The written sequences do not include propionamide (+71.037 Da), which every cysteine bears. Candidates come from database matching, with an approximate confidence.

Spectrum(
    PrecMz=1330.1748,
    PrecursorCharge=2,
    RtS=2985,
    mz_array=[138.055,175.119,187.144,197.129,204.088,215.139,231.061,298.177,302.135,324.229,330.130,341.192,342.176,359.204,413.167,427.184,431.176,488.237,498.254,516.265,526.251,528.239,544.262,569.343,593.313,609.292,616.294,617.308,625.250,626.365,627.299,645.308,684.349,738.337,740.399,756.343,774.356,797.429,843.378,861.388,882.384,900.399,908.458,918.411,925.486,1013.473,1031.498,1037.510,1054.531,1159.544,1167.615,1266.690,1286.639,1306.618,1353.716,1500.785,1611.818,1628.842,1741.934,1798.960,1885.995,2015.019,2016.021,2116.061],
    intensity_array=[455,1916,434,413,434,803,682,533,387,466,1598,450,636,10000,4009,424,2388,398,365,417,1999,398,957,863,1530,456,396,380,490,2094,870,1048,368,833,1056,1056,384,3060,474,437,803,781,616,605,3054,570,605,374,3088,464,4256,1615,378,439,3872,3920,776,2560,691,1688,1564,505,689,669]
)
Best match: DDVTLTESGLQFSVLEQGNGPIPSR
Confidence: highly likely, 90%
Modified residues: none; Monoisotopic mass: 2658.3137 Da; Bonds covered: 21 of 24; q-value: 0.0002; Measured neutral mass: 2658.335 Da
Explained peaks: y1+ (175.119) | int(TL-CO) (187.144) | int(TL-H2O) (197.129) | int(TL) (215.139) | b2+ (231.061) | int(IPS) (298.177) | a3+ (302.135) | b3+ (330.130) | y3-H2O+ (341.192) | y3-NH3+ (342.176) | y3+ (359.204) | b4-H2O+ (413.167) | b4+ (431.176) | a5+ (516.265) | b5-H2O+ (526.251) | b5+ (544.262) | y5+ (569.343) | y6+ (626.365) | b6-H2O+ (627.299) | b6+ (645.308) | y7+ (740.399) | b7-H2O+ (756.343) | b7+ (774.356) | y8+ (797.429) | b8-H2O+ (843.378) | b8+ (861.388) | b9-H2O+ (900.399) | y9-NH3+ (908.458) | b9+ (918.411) | y9+ (925.486) | b10-H2O+ (1013.473) | b10+ (1031.498) | y10-NH3+ (1037.510) | y10+ (1054.531) | b11+ (1159.544) | y11+ (1167.615) | y12+ (1266.690) | b12+ (1306.618) | y13+ (1353.716) | y14+ (1500.785) | y15-NH3+ (1611.818) | y15+ (1628.842) | y16+ (1741.934) | y17+ (1798.960) | y18+ (1885.995) | y19+ (2015.019) | y19+ M+1 (2016.021) | y20+ (2116.061)

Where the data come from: The sample was digested using trypsin. Instrument: Q Exactive.